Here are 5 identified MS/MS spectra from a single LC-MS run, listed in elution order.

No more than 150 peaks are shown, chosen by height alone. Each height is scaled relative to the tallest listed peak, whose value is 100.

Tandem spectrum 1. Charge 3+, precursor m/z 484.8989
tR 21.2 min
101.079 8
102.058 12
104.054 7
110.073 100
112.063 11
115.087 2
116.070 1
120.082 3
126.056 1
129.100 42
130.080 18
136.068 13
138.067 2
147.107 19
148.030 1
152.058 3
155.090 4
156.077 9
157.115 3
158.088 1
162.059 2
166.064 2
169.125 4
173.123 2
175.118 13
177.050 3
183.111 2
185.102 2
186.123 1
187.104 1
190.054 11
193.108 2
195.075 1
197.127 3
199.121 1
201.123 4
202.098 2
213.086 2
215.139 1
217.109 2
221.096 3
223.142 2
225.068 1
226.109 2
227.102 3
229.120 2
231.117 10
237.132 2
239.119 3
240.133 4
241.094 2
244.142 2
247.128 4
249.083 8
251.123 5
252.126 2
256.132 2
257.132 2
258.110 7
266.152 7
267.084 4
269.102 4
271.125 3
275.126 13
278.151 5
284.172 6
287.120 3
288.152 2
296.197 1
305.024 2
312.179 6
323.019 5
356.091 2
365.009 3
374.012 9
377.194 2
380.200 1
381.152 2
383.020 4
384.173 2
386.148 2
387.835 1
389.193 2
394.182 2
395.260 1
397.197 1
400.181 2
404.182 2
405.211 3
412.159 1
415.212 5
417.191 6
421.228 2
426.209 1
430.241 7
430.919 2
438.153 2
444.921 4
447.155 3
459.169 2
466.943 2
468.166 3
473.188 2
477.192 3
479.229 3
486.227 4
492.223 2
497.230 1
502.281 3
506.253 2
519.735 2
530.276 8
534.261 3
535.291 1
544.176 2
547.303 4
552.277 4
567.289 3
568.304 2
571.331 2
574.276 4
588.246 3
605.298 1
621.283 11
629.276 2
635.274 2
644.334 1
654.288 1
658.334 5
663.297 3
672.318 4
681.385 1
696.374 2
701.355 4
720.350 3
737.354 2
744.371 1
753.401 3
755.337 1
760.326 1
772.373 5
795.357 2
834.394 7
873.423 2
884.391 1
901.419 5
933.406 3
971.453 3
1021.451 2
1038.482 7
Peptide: MRELQNEHHMK - firm, 99%
Modified residues: none
Calculated monoisotopic mass: 1451.6762 Da
Error: -0.9 ppm
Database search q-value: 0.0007
Interpreted peaks: y2 +MK = 278.15; y3 +H = 415.21; y4 +H = 552.28; y6 +NE = 795.36; b2 +MR = 288.15; b3 +E = 417.19; b4 +L = 530.28; b5 +Q = 658.33; b6 +N = 772.37; b7 +E = 901.42; b8 +H = 1038.48; b8^2+ = 519.74; y1-18 = 129.10; y4-18 = 534.26; y5-18 = 663.30; y9-18^2+ = 574.28; b2-17 = 271.13; b6-17 = 755.34; b7-17 = 884.39; b8-17 = 1021.45; a3 = 389.19; a4 = 502.28; a7 = 873.42; parent-17^3+ = 479.23; int. NEH = 381.15; Imm-M = 104.05; Imm-H = 110.07

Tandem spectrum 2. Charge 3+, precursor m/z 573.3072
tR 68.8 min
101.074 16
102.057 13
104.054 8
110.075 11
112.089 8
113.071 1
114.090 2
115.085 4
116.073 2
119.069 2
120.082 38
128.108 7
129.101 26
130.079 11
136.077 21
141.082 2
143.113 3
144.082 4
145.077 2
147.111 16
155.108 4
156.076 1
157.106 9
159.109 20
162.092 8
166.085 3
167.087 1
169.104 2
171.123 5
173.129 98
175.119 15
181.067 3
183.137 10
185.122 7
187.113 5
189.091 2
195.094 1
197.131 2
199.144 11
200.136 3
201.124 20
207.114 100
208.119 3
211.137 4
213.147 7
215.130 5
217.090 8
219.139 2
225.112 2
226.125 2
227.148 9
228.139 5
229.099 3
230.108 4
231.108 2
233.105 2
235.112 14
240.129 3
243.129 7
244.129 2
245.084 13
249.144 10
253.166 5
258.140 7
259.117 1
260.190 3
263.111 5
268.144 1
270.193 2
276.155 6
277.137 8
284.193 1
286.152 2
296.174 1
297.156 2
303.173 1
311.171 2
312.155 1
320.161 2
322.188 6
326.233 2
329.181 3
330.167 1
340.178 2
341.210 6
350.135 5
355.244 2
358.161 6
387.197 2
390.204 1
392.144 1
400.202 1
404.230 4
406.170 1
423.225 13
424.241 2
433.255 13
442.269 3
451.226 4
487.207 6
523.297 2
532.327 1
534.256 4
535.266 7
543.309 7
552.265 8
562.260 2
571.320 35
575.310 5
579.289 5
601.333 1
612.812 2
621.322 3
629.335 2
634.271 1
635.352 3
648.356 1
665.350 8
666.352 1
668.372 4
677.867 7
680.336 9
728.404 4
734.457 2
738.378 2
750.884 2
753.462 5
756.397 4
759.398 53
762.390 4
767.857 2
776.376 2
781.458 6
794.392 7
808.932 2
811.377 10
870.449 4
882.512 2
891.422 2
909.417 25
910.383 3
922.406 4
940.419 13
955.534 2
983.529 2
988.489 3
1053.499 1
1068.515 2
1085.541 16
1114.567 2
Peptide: TVYLRPPENIMTQR - firm, 99%
Modified residues: none
Calculated monoisotopic mass: 1716.8981 Da
Error: +1.0 ppm
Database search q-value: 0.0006
Interpreted peaks: y1 +R = 175.12; y4 +MTQ = 535.27; y5 +I = 648.36; y6 +N = 762.39; y8 +PE = 988.49; y9 +P = 1085.54; y10^2+ +R = 621.32; y11^2+ +L = 677.87; y12^2+ +Y = 759.40; y13^2+ +V = 808.93; b2 +TV = 201.12; y2-17 = 286.15; y3-17 = 387.20; y9-17 = 1068.52; y10-17^2+ = 612.81; y12-17^2+ = 750.88; a2 = 173.13; int. YLR = 433.26; int. VYLR = 532.33; Imm-M = 104.05; Imm-Y = 136.08
Probable co-eluting peptide: SFDEIEFEK, 2+, precursor 572.26. Ions: y1 = 147.11; y2 = 276.16; b3 = 350.14; y3 = 423.23; y4 = 552.27; y5 = 665.35; y6 = 794.39; y7 = 909.42

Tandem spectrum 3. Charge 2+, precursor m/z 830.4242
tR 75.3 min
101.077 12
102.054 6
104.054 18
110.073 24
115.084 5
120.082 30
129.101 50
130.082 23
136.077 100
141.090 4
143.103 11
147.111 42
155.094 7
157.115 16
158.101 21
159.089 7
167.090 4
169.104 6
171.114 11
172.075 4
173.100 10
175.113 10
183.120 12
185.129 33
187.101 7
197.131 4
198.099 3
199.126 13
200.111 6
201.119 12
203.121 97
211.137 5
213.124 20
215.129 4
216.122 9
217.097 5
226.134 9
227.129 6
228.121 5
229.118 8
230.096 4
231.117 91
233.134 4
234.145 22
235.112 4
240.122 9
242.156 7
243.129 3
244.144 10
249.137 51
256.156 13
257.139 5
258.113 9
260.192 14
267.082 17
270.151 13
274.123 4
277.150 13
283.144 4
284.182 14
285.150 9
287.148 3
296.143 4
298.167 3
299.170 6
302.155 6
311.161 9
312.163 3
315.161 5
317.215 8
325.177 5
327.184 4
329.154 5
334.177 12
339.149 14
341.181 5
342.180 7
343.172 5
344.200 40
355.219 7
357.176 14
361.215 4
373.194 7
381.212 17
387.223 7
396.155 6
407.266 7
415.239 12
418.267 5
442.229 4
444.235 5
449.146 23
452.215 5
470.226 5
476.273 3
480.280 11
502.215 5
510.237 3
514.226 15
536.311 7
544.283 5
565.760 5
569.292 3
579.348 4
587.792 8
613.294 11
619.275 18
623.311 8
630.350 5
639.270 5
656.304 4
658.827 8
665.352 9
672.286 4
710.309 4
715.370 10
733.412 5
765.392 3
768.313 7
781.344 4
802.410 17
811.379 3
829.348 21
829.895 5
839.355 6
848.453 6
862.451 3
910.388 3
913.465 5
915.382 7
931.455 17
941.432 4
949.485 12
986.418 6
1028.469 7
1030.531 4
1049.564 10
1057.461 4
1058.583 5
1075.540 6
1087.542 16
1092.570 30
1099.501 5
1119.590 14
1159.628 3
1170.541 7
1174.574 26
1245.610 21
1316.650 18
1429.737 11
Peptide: MVLAASGVEHEEFLK - firm, 99%
Modified residues: none
Calculated monoisotopic mass: 1658.8338 Da
Error: +0.0 ppm
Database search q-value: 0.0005
Interpreted peaks: y1 +K = 147.11; y3 +FL = 407.27; y4 +E = 536.31; y5 +E = 665.35; y6 +H = 802.41; y7 +E = 931.46; y8 +V = 1030.53; y9 +G = 1087.54; y10 +S = 1174.57; y10^2+ = 587.79; y11 +A = 1245.61; y11^2+ = 623.31; y12 +A = 1316.65; y12^2+ = 658.83; y13 +L = 1429.74; y13^2+ = 715.37; b2 +MV = 231.12; b3 +L = 344.20; b4 +A = 415.24; a2 = 203.12; int. EHE = 396.16; Imm-E = 102.05; Imm-M = 104.05; Imm-H = 110.07; Imm-F = 120.08

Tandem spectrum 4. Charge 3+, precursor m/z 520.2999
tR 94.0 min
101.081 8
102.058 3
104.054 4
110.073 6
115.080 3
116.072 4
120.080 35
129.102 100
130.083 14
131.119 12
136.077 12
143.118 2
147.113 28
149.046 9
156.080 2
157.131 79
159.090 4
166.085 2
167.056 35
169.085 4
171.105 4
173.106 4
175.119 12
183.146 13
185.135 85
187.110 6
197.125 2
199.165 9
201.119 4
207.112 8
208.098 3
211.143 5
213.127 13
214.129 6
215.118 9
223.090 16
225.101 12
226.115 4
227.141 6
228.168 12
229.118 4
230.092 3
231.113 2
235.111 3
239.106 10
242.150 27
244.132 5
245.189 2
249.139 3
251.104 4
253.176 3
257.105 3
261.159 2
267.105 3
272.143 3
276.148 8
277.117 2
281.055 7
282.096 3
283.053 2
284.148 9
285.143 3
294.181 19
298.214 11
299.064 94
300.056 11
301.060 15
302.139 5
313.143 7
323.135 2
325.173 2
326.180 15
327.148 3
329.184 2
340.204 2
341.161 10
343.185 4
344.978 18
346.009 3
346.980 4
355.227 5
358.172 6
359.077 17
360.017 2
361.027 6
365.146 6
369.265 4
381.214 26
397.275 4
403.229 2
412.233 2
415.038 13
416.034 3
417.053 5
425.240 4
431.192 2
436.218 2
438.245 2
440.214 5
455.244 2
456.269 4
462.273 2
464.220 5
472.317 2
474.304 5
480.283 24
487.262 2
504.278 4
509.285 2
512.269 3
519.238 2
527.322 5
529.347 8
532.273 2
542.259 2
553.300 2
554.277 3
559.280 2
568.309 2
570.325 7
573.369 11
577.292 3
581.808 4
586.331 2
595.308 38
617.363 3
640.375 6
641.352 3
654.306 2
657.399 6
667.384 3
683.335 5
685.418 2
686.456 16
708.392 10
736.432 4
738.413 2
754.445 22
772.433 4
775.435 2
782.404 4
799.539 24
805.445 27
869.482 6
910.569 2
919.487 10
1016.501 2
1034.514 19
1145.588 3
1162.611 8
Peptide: LALVKDNPLDVSFK - firm, 99%
Modified residues: none
Calculated monoisotopic mass: 1557.8766 Da
Error: +0.8 ppm
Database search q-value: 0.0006
Interpreted peaks: y1 +K = 147.11; y2 +F = 294.18; y3 +S = 381.21; y4 +V = 480.28; y5 +D = 595.31; y6 +L = 708.39; y7 +P = 805.45; y7^2+ = 403.23; y8 +N = 919.49; y9 +D = 1034.51; y10 +K = 1162.61; y10^2+ = 581.81; b3 +LAL = 298.21; b7 = 754.45; y1-18 = 129.10; y4-18 = 462.27; y5-18 = 577.29; y9-18 = 1016.50; y10-17 = 1145.59; b7-18 = 736.43; int. KDN = 358.17; int. PLDV = 425.24; int. DNPL = 440.21; int. PLDVS = 512.27; Imm-F = 120.08

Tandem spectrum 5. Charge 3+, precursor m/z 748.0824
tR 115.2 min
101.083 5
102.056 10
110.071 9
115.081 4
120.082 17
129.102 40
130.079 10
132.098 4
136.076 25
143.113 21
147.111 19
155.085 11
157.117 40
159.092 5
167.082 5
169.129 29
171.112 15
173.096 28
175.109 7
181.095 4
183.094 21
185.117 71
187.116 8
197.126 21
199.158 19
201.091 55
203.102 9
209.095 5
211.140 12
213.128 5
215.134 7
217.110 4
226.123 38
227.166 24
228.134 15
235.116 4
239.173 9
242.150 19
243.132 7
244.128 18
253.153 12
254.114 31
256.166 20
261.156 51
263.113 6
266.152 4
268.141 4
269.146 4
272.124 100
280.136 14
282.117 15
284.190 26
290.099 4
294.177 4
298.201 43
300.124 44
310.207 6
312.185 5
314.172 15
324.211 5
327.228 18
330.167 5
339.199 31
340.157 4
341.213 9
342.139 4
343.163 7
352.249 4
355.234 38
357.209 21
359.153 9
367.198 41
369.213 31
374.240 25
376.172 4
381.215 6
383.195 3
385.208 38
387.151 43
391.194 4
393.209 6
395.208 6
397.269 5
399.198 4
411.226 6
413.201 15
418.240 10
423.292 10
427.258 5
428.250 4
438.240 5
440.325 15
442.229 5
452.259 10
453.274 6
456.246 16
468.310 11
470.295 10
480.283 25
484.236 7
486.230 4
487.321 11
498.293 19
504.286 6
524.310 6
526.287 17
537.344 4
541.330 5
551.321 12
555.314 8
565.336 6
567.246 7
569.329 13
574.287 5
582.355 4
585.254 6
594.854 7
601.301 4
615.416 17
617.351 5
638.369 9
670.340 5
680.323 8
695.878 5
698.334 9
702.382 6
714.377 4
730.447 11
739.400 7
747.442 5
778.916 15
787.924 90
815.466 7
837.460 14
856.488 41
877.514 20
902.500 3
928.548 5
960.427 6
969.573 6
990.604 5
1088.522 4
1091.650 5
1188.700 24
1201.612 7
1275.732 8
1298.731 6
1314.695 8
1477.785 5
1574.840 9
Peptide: EAALLAVPSDSPTIFDKIINK - firm, 99%
Modified residues: none
Calculated monoisotopic mass: 2241.2256 Da
Error: -0.1 ppm
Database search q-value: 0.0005
Interpreted peaks: y1 +K = 147.11; y2 +N = 261.16; y3 +I = 374.24; y4 +I = 487.32; y5 +K = 615.42; y6 +D = 730.45; y7 +F = 877.51; y8 +I = 990.60; y9 +T = 1091.65; y10 +P = 1188.70; y10^2+ = 594.85; y11 +S = 1275.73; y11^2+ = 638.37; y12^2+ +D = 695.88; y13 +S = 1477.79; y13^2+ = 739.40; y14 +P = 1574.84; y14^2+ = 787.92; y15^2+ +V = 837.46; b3 +EAA = 272.12; b4 +L = 385.21; b5 +L = 498.29; b6 +A = 569.33; y1-18 = 129.10; y4-17 = 470.30; y14-18^2+ = 778.92; b3-18 = 254.11; b4-18 = 367.20; b5-18 = 480.28; b6-18 = 551.32; a1 = 102.06; a3 = 244.13; int. AAL = 256.17; int. SDS = 290.10; int. PSDS = 387.15; int. PTIFD = 574.29; int. PSDSPT = 585.25; int. PTIFDK = 702.38; Imm-F = 120.08

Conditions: Sample species: Solanum tuberosum. The sample: material: tuber tissue. The digesting enzyme was trypsin. MS used: Q Exactive.